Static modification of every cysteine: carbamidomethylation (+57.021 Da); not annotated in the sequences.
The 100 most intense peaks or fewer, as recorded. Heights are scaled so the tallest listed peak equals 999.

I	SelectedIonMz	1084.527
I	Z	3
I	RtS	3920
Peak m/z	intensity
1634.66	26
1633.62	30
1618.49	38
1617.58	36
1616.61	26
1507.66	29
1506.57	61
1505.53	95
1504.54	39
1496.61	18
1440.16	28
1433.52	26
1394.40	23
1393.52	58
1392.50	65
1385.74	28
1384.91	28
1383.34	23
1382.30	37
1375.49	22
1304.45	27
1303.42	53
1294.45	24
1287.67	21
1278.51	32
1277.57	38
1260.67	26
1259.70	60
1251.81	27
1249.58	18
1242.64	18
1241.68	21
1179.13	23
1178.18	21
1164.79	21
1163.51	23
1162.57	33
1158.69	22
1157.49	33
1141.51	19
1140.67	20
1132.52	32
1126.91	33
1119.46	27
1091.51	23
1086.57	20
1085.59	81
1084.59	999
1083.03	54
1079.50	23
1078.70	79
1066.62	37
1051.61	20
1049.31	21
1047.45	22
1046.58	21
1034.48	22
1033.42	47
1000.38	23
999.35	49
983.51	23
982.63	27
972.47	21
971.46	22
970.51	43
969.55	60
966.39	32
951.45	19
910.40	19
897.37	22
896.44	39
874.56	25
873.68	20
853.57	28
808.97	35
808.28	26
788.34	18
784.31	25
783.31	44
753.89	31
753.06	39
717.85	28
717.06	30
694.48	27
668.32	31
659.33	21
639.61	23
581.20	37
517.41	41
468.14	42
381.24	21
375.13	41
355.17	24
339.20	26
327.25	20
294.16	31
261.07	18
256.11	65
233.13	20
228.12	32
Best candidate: VGVVQYSHEGTFEAIQLDDERID[Dehydrated]SLSSFK - toss-up / VGVVQYSHEGTFEAIQLDDE[Dehydrated]RIDSLSSFK - long shot / VGVVQYSHEGTFEAIQLDD[Dehydrated]ERIDSLSSFK - long shot
The doubt is over which residue is modified.
Species: Homo sapiens
Measured neutral mass: 3250.559 Da
Matched peaks (top candidate): 1078.70 [parent-H2O^3], 256.11 [b3], 1392.50 [b25^2], 1393.52 [y12], 1303.42 [y23^2], 999.35 [b9], 468.14 [y4], 753.06 [b14^2], 1504.54 [b14], 1618.49 [b15 M+1], 581.20 [y5], 1617.58 [b15], 1157.49 [b11], 1126.91 [y20^2], 966.39 [y25^3], 1278.51 [y11], 228.12 [a3], 668.32 [y6], 294.16 [y2], 1440.16 [y25-H2O^2], 1384.91 [y24^2], 1433.52 [b13], 874.56 [y15^2], 1294.45 [y23-H2O^2], 355.17 [b4], 1394.40 [y12 M+1], 1000.38 [b9 M+1], 1163.51 [y10], 1375.49 [y12-H2O], 1034.48 [y9], 381.24 [y3], 1051.61 [y28^3], 910.40 [y16^2]

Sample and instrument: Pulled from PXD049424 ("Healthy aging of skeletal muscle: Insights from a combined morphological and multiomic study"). Sample origin: Homo sapiens. Sample conditions: material: skeletal muscle biopsy; clinical group: healthy (no neuromuscular disorder); extract: whole tissue protein lysate, tryptic digest. Cleavage enzyme: trypsin. For these measurements the instrument was Orbitrap Fusion Lumos and fragmentation was done by HCD. Fragment m/z values are accurate only to about 0.5.